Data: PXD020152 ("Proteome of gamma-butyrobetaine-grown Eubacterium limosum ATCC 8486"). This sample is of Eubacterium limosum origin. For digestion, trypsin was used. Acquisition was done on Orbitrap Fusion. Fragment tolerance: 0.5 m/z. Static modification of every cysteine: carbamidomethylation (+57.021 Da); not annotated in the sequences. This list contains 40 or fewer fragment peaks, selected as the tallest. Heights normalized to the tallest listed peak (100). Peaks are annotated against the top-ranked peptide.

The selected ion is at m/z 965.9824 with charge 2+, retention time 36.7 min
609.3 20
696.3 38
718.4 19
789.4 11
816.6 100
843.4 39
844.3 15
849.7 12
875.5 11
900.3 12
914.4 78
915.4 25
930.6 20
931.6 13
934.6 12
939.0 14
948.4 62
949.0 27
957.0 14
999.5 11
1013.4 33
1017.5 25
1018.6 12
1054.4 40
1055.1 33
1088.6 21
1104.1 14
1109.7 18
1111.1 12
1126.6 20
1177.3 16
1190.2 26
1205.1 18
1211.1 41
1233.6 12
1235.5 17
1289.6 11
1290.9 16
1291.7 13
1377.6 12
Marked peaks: 609.3 [y5], 696.3 [y6], 816.6 [y15++], 843.4 [y7], 844.3 [y7 isotope], 914.4 [y8], 915.4 [y8 isotope], 957.0 [precursor-H2O++], 999.5 [b10-H2O], 1013.4 [y9], 1017.5 [b10], 1018.6 [b10 isotope], 1088.6 [b11], 1126.6 [y10], 1235.5 [b12], 1289.6 [y11]
Sequence: EGLPASSYLVAFSGYDVR (confidence 90%)
Formula: C88H131N21O28
Theoretical neutral mass: 1929.9472 Da
Precursor mass error: +1.6 ppm
Intensity explained: 50%
Cleavages seen: 8 of 17
From protein: Fuculose phosphate aldolase (B2M23_01225, A0AAC9QRC3)
Neutral mass: 1929.950 Da